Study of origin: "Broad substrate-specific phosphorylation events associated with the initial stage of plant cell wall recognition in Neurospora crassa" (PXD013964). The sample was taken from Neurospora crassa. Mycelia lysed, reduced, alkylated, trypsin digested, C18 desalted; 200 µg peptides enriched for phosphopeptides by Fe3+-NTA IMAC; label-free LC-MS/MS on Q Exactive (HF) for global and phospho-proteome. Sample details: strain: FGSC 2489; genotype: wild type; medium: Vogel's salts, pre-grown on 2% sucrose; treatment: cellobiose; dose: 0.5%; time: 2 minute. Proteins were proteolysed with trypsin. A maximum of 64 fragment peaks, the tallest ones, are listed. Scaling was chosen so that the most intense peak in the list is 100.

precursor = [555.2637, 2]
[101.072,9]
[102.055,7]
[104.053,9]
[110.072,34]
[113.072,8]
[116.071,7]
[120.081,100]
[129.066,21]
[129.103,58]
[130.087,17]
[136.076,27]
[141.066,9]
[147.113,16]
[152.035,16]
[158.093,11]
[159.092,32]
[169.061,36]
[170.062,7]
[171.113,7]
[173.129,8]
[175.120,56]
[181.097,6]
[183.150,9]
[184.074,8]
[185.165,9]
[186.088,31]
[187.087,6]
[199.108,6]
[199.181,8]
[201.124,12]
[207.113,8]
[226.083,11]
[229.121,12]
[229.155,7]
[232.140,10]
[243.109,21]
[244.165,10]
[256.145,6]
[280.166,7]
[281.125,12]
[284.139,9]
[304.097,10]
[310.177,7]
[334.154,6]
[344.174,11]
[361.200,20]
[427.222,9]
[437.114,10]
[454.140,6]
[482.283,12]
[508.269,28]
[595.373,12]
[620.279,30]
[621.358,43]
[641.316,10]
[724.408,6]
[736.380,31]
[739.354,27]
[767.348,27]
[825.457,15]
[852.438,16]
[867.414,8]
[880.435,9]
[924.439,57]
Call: GQGMDLFWR
Confidence: 99%
Chemical formula: C50H72N14O13S
Calculated mass: 1108.5124 Da
Matched intensity: 50%
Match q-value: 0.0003
From protein: Geranylgeranyl pyrophosphate synthase (al-3, P24322)
Location: 247-255
Neutral mass: 1108.513 Da
Interpreted peaks: {"imm(Q)": 101.07, "imm(M)": 104.05, "imm(F)": 120.08, "a2": 158.09, "imm(W)": 159.09, "b2-NH3": 169.06, "y1": 175.12, "b2": 186.09, "int. DL-CO": 201.12, "b3-NH3": 226.08, "int. DL": 229.12, "b3": 243.11, "int. GMD": 304.10, "int. FW": 334.15, "y2-NH3": 344.17, "y2": 361.20, "y3": 508.27, "y4": 621.36, "y5": 736.38, "y6": 867.41, "y7": 924.44}